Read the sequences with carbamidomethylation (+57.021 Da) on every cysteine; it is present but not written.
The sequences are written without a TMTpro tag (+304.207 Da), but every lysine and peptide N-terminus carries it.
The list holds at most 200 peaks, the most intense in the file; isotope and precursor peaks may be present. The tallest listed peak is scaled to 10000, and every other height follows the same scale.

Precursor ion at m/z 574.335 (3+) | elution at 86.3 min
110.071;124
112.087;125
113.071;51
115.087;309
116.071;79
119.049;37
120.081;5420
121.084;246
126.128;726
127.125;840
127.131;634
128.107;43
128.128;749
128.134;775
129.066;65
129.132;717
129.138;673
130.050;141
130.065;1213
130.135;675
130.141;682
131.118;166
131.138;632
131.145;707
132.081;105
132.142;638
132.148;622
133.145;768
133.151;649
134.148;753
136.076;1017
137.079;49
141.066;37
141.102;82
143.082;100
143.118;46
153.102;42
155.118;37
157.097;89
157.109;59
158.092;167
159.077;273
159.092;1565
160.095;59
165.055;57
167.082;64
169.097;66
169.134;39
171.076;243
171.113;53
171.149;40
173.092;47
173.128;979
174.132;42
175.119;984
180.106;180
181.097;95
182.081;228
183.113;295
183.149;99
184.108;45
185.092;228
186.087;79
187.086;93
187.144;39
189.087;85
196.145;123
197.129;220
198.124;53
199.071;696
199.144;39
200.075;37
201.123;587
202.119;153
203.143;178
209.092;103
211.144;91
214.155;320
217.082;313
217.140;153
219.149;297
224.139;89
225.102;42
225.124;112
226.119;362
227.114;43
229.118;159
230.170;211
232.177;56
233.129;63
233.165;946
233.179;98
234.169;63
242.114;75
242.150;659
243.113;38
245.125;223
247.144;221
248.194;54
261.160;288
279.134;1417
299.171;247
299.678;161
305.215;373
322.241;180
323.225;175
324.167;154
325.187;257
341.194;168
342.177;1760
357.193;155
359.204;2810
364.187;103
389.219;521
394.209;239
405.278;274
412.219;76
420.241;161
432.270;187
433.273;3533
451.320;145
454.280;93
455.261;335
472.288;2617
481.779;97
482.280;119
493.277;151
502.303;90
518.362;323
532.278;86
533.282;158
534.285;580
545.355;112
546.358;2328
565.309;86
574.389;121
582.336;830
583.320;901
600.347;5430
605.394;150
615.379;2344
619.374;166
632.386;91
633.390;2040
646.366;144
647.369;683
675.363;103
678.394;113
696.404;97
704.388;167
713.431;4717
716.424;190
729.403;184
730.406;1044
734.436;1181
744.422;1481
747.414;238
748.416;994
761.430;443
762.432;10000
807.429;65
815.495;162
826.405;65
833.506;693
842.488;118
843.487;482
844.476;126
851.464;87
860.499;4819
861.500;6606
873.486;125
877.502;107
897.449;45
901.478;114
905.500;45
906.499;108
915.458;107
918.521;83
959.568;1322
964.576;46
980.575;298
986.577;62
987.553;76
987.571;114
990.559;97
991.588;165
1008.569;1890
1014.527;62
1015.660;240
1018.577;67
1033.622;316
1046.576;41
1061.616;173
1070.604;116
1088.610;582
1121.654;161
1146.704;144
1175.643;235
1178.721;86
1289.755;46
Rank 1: QLSEVFIQLPSR (0.99)
Mods: only the fixed ones | Theoretical neutral mass: 1719.9844 Da | Share of listed intensity explained: 80% | Backbone bonds with an ion: 10 of 11 | Precursor neutral mass: 1719.983 Da | Order not fixed by the main ion series: P10-S11
Explained peaks:
112.087 → imm R-NH3
120.081 → imm F
121.084 → imm F+i
126.128 → reporter
127.125 → reporter
127.131 → reporter
128.128 → reporter
128.134 → reporter
129.132 → reporter
129.138 → reporter
130.135 → reporter
130.141 → reporter
131.138 → reporter
131.145 → reporter
132.142 → reporter
132.148 → reporter
133.145 → reporter
133.151 → reporter
134.148 → reporter
157.097 → internal-PS-CO
157.109 → y1-H2O
158.092 → y1-NH3
167.082 → internal-PS-H2O
173.128 → internal-LS-CO
174.132 → internal-LS-CO+i
175.119 → y1
180.106 → y3^2
183.113 → internal-LS-H2O
183.149 → internal-LP-CO
185.092 → internal-PS
189.087 → internal-SE-CO
199.071 → internal-SE-H2O
200.075 → internal-SE-H2O+i
201.123 → internal-LS
211.144 → internal-LP
214.155 → internal-IQ-CO
217.082 → internal-SE
219.149 → internal-VF-CO
229.118 → internal-EV
233.165 → internal-FI-CO
234.169 → internal-FI-CO+i
242.150 → internal-IQ
245.125 → y2-NH3
247.144 → internal-VF
261.160 → internal-FI
305.215 → tag ion
341.194 → y3-H2O
342.177 → y3-NH3
359.204 → y3
389.219 → internal-FIQ
405.278 → a1
433.273 → b1
454.280 → y4-H2O
455.261 → y4-NH3
472.288 → y4
502.303 → internal-FIQL
518.362 → a2
546.358 → b2
582.336 → y5-H2O
583.320 → y5-NH3
600.347 → y5
605.394 → a3
615.379 → b3-H2O
633.390 → b3
696.404 → y6-NH3
713.431 → y6
734.436 → a4
744.422 → b4-H2O
762.432 → b4
833.506 → a5
842.488 → y7-H2O
843.487 → b5-H2O
844.476 → b5-NH3
860.499 → y7
861.500 → b5
959.568 → y8
980.575 → a6
990.559 → b6-H2O
1008.569 → b6
1070.604 → y9-H2O
1088.610 → y9
1121.654 → b7
1175.643 → y10

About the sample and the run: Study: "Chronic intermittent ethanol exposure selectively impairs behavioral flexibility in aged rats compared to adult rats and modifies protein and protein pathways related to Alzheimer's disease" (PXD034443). The biological source of the sample is Rattus norvegicus. Sample conditions: material: hippocampus; time: young adult (8 weeks old at start); tmt mix: ethanol gavage and water gavage rats; fraction: 11. The digesting enzyme was trypsin. Instrument used: Q Exactive HF.